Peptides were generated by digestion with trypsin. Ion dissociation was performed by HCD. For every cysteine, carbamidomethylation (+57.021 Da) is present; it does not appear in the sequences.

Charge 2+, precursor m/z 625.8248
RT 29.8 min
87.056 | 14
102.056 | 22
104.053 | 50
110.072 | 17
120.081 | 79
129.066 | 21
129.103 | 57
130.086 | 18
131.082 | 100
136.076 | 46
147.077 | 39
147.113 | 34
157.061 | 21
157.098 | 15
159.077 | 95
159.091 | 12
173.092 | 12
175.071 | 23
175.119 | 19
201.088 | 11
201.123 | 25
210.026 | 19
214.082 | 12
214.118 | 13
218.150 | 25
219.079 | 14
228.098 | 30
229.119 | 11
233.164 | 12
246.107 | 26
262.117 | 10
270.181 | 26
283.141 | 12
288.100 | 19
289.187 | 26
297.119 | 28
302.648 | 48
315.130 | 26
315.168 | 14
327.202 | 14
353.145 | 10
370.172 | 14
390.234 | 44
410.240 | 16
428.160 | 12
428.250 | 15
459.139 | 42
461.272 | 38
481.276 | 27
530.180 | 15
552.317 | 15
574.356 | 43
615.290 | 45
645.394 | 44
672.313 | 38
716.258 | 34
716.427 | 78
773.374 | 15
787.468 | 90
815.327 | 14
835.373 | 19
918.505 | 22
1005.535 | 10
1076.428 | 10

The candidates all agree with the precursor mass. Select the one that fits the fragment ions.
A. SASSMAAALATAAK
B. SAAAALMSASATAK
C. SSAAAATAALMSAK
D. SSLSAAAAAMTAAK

A (SASSMAAALATAAK).

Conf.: 0.99
Peak annotations: imm(M) (104.053), y1-H2O (129.103), y1-NH3 (130.086), a2 (131.082), int(SS-CO) (147.077), y1 (147.113), int(SS-H2O) (157.061), b2 (159.077), int(AT) (173.092), int(SS) (175.071), y2-NH3 (201.123), int(AAA) (214.118), y2 (218.150), int(SM) (219.079), b3-H2O (228.098), b3 (246.107), y3 (289.187), b4-H2O (315.130), int(ATAA) (315.168), int(AAAL) (327.202), y4 (390.234), y5 (461.272), y6 (574.356), y7 (645.394), y8 (716.427), y9 (787.468), y10 (918.505), y11 (1005.535)
Likely co-fragmented peptide: GVLFYGPPGCGK [z=2] - b2 (157.098), b3 (270.181), y6 (615.290), y7 (672.313), y8 (835.373)